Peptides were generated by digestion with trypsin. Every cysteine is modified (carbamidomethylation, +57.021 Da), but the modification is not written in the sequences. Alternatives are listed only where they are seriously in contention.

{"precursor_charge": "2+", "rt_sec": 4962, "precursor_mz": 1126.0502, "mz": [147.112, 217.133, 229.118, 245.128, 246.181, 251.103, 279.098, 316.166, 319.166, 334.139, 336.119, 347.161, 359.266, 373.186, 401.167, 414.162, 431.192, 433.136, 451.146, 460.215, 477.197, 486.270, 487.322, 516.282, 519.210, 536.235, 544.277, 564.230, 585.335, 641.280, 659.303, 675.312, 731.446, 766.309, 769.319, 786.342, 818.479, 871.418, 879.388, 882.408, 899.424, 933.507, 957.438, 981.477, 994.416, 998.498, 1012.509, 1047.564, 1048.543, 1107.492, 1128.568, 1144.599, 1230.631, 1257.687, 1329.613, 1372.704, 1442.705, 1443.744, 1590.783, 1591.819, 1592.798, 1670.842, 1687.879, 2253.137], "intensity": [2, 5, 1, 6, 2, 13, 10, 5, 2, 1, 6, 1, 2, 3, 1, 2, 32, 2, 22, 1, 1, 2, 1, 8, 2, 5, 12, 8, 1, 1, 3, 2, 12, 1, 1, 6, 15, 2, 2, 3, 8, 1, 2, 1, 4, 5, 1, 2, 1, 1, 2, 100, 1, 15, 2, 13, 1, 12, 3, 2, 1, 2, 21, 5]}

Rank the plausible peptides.
  DYGDLPFADIPNDSPFQIVK, confident

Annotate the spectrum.
y1+: 147.112
internal PF-CO: 217.133
internal DL: 229.118
internal PF: 245.128
y2+: 246.181
a2+: 251.103
b2+: 279.098
internal PFA: 316.166
internal FAD: 334.139
b3+: 336.119
y3+: 359.266
internal PFQ: 373.186
internal PNDS: 414.162
internal PFAD: 431.192
b4-H2O+: 433.136
b4+: 451.146
internal PFQI: 486.270
y4+: 487.322
a5+: 536.235
internal PFADI: 544.277
b5+: 564.230
y6+: 731.446
y7+: 818.479
b8+: 879.388
y8+: 933.507
b9+: 994.416
b10+: 1107.492
y10+: 1144.599
y11+: 1257.687
y12+: 1372.704
y13+: 1443.744
y15-NH3+: 1670.842
y15+: 1687.879